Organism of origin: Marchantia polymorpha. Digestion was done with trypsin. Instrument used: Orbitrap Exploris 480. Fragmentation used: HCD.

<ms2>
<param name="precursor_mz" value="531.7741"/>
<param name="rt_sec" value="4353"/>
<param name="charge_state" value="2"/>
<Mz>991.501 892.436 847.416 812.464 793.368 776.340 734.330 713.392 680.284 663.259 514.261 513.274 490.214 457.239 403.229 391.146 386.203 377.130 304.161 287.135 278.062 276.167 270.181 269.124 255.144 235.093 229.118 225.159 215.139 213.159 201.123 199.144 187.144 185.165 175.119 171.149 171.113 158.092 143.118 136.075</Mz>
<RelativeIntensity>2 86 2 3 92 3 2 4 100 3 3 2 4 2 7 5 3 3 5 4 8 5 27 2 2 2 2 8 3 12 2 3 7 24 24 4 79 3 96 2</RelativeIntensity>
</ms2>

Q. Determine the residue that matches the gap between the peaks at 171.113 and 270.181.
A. They sit 99.068 apart, and that matches valine (V) (residue mass 99.068).

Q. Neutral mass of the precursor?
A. Subtract 1.00728 from the m/z and multiply the result by 2: 1061.534 Da.

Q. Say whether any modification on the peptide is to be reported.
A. Yes. Mods: methylthio (MMTS) blocking on C5.

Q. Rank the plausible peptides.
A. AVVLC(mmts)QVER (almost certain, 99%)

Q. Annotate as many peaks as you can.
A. a2 143.118, y1-17 158.092, b2 171.113, int(VV-28) 171.149, y1 175.119, int(VL-28) 185.165, int(VV) 199.144, int(VE-28) 201.123, int(VL) 213.159, int(VE) 229.118, b3 270.181, int(C(mmts)Q) 278.062, y2-17 287.135, y2 304.161, int(C(mmts)QV) 377.130, y3-17 386.203, int(LC(mmts)Q) 391.146, y3 403.229, int(VLC(mmts)Q) 490.214, y4-18 513.274, y5-17 663.259, y5 680.284, y6-17 776.340, y6 793.368, y7 892.436, y8 991.501

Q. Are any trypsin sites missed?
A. Missed cleavages: none.

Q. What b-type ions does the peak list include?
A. b2 and b3.

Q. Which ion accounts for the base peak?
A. m/z: 680.284 | Ion: y5 | Description: the last 5 residues (CQVER), charge 1+